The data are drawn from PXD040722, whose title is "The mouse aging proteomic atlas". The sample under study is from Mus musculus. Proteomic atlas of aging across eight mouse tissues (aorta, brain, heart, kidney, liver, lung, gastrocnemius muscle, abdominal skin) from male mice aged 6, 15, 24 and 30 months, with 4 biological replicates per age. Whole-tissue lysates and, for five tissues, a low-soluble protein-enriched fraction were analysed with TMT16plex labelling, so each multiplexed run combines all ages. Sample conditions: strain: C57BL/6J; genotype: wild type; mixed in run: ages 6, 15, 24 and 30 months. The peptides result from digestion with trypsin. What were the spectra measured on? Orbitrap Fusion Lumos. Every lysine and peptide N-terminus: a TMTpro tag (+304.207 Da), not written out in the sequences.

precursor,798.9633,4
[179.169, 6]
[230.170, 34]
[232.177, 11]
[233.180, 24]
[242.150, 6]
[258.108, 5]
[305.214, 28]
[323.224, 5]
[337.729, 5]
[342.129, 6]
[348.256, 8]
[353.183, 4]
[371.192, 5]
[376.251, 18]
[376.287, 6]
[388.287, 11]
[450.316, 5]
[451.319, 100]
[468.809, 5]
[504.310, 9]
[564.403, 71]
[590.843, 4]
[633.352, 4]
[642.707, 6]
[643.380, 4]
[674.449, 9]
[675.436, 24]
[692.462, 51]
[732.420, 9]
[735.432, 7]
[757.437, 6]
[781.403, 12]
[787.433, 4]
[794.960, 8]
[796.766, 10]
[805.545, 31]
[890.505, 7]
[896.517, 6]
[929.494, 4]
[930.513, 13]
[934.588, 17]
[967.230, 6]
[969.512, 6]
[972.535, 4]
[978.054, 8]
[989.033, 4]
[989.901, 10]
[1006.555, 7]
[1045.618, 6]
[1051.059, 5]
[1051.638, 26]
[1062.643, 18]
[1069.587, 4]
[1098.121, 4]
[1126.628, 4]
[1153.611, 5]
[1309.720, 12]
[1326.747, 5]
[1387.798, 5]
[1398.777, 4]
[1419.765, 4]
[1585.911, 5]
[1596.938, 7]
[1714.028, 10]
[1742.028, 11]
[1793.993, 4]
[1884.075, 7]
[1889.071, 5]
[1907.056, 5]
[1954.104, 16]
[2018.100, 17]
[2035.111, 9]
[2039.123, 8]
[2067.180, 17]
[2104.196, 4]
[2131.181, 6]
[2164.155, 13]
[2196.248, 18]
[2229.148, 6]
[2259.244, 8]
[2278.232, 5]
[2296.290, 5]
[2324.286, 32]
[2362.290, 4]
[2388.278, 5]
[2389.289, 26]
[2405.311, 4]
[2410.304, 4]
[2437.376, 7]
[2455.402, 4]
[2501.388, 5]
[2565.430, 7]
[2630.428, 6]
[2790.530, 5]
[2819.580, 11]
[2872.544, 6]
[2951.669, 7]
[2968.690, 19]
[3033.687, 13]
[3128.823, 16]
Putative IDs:
#1 AQKDEEKM[Oxidation]EIQEIQLK, 0.99
Mods: oxidation on M8
Mass error: +0.7 ppm
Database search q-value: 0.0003
Protein: Tropomyosin alpha-1 chain (Tpm1, P58771)
Protein positions: 134-149
Taxon: Mus musculus
Measured neutral mass: 3191.824 Da
Order taken from the database: none
Peak assignments:
int. IQ 242.150
int. QE 258.108
whole tag 305.214
a1 348.256
int. EIQ-H2O 353.183
int. EIQ 371.192
b1 376.251
y1 451.319
b3²⁺ 468.809
b2 504.310
y2 564.403
b5²⁺ 590.843
y3-H2O 674.449
y3-NH3 675.436
y3 692.462
b12³⁺ 796.766
y4 805.545
y5 934.588
y6-NH3 1045.618
b4 1051.638
y6 1062.643
b6 1309.720
a7 1714.028
b7 1742.028
b8 1889.071
b9-CH4SO 1954.104
b9 2018.100
b10-CH4SO 2067.180
b10 2131.181
b11 2259.244
b12-CH4SO 2324.286
b12 2388.278
b13-CH4SO 2437.376
b13 2501.388
b14-CH4SO 2565.430